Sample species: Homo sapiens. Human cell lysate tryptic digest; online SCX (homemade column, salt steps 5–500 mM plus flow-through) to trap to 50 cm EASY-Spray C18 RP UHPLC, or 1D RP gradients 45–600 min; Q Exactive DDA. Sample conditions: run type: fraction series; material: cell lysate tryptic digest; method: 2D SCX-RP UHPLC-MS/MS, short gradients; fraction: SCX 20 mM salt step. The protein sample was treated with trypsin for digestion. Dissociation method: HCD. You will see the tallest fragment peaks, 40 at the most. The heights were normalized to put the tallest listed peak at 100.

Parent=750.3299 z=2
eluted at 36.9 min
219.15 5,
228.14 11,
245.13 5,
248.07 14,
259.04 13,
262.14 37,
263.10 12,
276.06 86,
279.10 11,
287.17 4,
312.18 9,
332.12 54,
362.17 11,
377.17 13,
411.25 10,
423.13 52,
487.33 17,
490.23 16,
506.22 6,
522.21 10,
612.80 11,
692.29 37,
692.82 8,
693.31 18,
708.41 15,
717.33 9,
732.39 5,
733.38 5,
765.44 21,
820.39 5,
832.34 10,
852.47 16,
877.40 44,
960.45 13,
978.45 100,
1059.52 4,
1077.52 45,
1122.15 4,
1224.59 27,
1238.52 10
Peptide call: DC(+57.02)FVTGKWEDDK (0.99)
Modifications: carbamidomethylation on C2 | Formula: C65H94N16O23S | Calculated mass: 1498.6398 Da | Matched intensity: 66% | Backbone bonds with an ion: 10 of 11 | Species: Homo sapiens | Residues the ladder does not order: D11-K12
Matched peaks:
a2: 248.07
y2: 262.14
b2: 276.06
internal-TGK: 287.17
y3: 377.17
b3: 423.13
y4: 506.22
b4: 522.21
y10^2: 612.80
y5: 692.29
y11^2: 692.82
y6: 820.39
y7: 877.40
y8-H2O: 960.45
y8: 978.45
y9-H2O: 1059.52
y9: 1077.52
y10: 1224.59
b10: 1238.52